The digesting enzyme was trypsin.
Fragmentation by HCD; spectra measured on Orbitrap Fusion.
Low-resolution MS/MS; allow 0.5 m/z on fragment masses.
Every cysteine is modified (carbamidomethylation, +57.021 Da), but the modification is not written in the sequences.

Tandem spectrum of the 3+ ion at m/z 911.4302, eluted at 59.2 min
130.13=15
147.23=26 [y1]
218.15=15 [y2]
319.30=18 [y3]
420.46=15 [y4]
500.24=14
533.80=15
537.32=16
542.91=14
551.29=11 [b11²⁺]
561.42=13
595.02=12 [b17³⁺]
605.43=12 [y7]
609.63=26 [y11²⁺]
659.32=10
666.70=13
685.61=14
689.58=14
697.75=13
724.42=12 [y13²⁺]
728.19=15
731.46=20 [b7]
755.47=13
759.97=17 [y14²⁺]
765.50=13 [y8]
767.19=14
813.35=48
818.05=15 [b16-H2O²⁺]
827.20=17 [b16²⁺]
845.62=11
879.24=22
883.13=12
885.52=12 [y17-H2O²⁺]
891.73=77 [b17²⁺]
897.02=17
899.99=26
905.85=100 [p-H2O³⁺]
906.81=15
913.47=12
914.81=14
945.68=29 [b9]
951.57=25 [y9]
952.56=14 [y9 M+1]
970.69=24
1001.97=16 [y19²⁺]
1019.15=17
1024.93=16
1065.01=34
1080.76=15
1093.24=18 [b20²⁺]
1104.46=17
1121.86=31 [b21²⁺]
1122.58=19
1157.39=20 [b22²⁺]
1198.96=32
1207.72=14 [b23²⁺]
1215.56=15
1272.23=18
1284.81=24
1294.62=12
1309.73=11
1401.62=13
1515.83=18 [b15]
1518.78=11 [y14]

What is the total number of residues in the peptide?
Length: 26 residues.

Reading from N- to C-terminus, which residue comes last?
K, that is, lysine.

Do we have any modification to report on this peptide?
None to report.

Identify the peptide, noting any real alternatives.
FRGPGTDLTVGLADDHEWCGGATTAK (confidence 99%)

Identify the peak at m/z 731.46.
The peak at m/z 731.46 is assigned to b7, which represents the first 7 residues (FRGPGTD), charge 1+.

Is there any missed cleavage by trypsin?
1, located after R2.

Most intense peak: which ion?
You are looking at p-H2O³⁺ at m/z 905.85, which corresponds to the whole peptide after loss of water.